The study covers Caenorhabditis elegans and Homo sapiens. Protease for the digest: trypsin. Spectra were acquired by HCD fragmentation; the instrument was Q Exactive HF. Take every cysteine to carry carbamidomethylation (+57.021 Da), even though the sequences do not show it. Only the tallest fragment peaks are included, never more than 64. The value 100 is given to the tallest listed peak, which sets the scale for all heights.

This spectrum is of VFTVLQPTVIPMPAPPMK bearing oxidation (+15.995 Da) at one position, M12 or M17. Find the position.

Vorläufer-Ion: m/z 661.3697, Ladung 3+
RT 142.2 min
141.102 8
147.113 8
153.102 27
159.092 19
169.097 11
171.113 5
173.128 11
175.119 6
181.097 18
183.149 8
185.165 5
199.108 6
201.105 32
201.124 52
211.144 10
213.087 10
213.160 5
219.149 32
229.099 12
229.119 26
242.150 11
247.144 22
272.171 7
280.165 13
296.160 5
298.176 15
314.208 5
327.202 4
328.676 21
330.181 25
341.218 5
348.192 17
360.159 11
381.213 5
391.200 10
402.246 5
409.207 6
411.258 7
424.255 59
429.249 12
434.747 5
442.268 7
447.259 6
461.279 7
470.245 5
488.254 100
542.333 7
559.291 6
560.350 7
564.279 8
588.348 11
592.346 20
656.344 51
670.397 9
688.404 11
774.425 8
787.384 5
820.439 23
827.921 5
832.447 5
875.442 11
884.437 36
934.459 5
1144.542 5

Take y6++ at 328.676, y4 at 488.254 and y6 at 656.344: this evidence fits M17 and not M12. The modified residue is M17: VFTVLQPTVIPMPAPPM[Oxidation]K.

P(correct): 90%
Could also be: VFTVLQPTVIPMPAPP[Oxidation]MK (5%)
Ion assignments (first sequence): 147.113 = y1; 391.200 = y3; 488.254 = y4; 559.291 = y5; 656.344 = y6; 328.676 = y6++; 787.384 = y7; 884.437 = y8; 247.144 = b2; 348.192 = b3; 447.259 = b4; 560.350 = b5; 688.404 = b6; 327.202 = y3-CH4SO; 424.255 = y4-CH4SO; 470.245 = y4-H2O; 592.346 = y6-CH4SO; 820.439 = y8-CH4SO; 330.181 = b3-H2O; 429.249 = b4-H2O; 542.333 = b5-H2O; 670.397 = b6-H2O; 219.149 = a2; 141.102 = PA-CO internal; 169.097 = PA internal; 171.113 = PT-CO internal; 173.128 = TV-CO internal; 181.097 = PT-H2O internal; 183.149 = IP-CO internal; 185.165 = VL-CO internal; 199.108 = PT internal; 201.105 = PM-CO internal; 201.124 = TV internal; 211.144 = IP internal; 213.160 = VL internal; 229.099 = PM internal; 242.150 = LQ internal; 280.165 = PTV-H2O internal; 298.176 = PTV internal; 314.208 = TVL internal; 341.218 = VLQ internal; 411.258 = PTVI internal; 442.268 = TVLQ internal; 461.279 = FTVL internal